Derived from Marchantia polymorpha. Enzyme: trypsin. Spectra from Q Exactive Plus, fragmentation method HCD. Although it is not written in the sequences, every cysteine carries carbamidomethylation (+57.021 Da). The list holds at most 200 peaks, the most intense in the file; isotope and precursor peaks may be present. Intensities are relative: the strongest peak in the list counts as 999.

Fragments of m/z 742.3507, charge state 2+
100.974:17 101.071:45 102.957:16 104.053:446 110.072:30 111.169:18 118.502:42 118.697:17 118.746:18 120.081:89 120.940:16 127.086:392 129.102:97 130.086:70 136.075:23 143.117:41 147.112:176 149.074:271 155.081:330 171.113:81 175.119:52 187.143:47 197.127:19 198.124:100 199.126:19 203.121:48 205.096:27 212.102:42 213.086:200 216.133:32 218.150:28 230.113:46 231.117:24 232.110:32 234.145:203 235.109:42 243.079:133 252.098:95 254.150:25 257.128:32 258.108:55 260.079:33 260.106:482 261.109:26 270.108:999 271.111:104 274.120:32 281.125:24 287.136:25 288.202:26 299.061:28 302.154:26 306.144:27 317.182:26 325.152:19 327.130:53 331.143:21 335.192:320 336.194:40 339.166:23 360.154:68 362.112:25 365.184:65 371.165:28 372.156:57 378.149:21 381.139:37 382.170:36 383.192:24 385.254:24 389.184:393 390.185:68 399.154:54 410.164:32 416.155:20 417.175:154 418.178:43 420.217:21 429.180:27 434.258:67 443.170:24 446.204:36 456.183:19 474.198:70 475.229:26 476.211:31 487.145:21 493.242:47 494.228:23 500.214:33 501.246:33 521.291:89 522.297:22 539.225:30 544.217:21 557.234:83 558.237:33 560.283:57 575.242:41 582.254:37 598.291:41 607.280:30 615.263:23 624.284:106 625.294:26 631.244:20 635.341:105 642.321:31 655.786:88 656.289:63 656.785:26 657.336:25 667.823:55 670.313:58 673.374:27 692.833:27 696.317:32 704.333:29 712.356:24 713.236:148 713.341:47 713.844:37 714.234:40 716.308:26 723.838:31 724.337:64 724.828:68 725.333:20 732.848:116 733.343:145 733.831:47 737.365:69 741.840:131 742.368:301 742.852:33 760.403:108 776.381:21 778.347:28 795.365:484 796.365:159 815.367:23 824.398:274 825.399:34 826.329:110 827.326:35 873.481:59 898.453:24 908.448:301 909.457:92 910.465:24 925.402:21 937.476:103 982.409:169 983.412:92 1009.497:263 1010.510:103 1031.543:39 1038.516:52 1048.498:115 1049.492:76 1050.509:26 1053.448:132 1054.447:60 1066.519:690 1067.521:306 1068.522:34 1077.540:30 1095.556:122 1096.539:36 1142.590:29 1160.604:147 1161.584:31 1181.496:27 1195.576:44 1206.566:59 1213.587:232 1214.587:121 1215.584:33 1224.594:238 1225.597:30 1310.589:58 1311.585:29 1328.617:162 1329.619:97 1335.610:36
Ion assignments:
ion	m/z
y1	147.112
y2	218.150
y3	365.184
y4	493.242
y5	624.284
y6	737.365
y7	824.398
y8	937.476
y10	1095.556
y11	1224.594
b2	260.106
y1-H2O	129.102
y1-NH3	130.086
y4-H2O	475.229
y4-NH3	476.211
y5-CH4SO	560.283
y7-CH4SO	760.403
y8-CH4SO	873.481
y10-H2O	1077.540
y12-NH3	1335.610
y12-H2O++	667.823
b2-NH3	243.079
a2	232.110
p-H2O++	733.343
p-NH3++	733.831
imm Q	101.071
imm M	104.053
b2 isotope	261.109
y7 isotope	825.399
y11 isotope	1225.597
Best candidate: MQEGTLSLMQM(ox)AK
Confidence in the match: near certain, 99%
Modifications: oxidation on M11
Elemental formula: C60H106N16O21S3
Mass error: -0.8 ppm
Cleavages seen: 10 of 12
Measured neutral mass: 1482.687 Da
Residues whose order the peaks leave open: M1-Q2, G4-T5
Apparently also in the isolation window: GPDFGTICNSVTSK [z=2] - b2 155.081, y2 234.145, b3 270.108, y3 335.192, b4 417.175, y4 434.258, b5 474.198, y5 521.291, b6 575.242, y7 795.365, y8 908.448, y9 1009.497, y10 1066.519, y11 1213.587, y12 1328.617